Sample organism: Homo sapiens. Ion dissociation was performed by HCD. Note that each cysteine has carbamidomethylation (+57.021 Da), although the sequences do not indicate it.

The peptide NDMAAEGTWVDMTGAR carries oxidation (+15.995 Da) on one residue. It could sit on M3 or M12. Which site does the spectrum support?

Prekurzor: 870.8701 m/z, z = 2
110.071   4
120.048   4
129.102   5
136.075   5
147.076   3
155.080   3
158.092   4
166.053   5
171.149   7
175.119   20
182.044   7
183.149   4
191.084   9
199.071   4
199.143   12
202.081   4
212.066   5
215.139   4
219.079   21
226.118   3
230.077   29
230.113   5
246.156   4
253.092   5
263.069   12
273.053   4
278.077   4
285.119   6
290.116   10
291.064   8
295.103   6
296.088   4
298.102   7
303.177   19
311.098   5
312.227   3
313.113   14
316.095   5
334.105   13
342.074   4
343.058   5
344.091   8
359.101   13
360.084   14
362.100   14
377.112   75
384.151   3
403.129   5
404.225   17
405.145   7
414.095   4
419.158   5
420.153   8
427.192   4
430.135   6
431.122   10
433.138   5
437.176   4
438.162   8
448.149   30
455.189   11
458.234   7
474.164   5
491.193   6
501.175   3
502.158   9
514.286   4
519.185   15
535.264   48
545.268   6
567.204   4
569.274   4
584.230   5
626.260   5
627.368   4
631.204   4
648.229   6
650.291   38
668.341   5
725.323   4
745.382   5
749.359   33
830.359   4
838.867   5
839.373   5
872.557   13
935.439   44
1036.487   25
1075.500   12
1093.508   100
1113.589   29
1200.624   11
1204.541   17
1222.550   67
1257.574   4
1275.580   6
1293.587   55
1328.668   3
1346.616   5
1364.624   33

Supporting ion data: b3 at 377.112, y10 at 1093.508 and y11 at 1222.550. Fit: M3, not M12. Result: site M3, NDM[+15.9949]AAEGTWVDMTGAR.

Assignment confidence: 0.99
Fragment annotation: 158.09 [y1-NH3]; 175.12 [y1]; 191.08 [internal M[+15.9949]A-CO]; 202.08 [a2]; 212.07 [b2-H2O]; 219.08 [internal M[+15.9949]A]; 230.08 [b2]; 230.11 [internal TGA]; 246.16 [y2]; 263.07 [internal DM[+15.9949]]; 290.12 [internal M[+15.9949]AA]; 303.18 [y3]; 313.11 [b3-CH4SO]; 334.11 [internal DM[+15.9949]A]; 359.10 [b3-H2O]; 360.08 [b3-NH3]; 377.11 [b3]; 384.15 [b4-CH4SO]; 404.23 [y4]; 405.15 [internal DM[+15.9949]AA]; 419.16 [internal M[+15.9949]AAE]; 420.15 [a4]; 430.14 [b4-H2O]; 431.12 [b4-NH3]; 448.15 [b4]; 455.19 [b5-CH4SO]; 491.19 [a5]; 501.18 [b5-H2O]; 502.16 [b5-NH3]; 519.19 [b5]; 535.26 [y5]; 584.23 [b6-CH4SO]; 631.20 [b6-NH3]; 648.23 [b6]; 650.29 [y6]; 749.36 [y7]; 838.87 [parent-CH4SO^2+]; 839.37 [parent-CH4SO^2+ 13C]; 935.44 [y8]; 1036.49 [y9]; 1075.50 [y10-H2O]; 1093.51 [y10]; 1204.54 [y11-H2O]; 1222.55 [y11]; 1275.58 [y12-H2O]; 1293.59 [y12]; 1346.62 [y13-H2O]; 1364.62 [y13]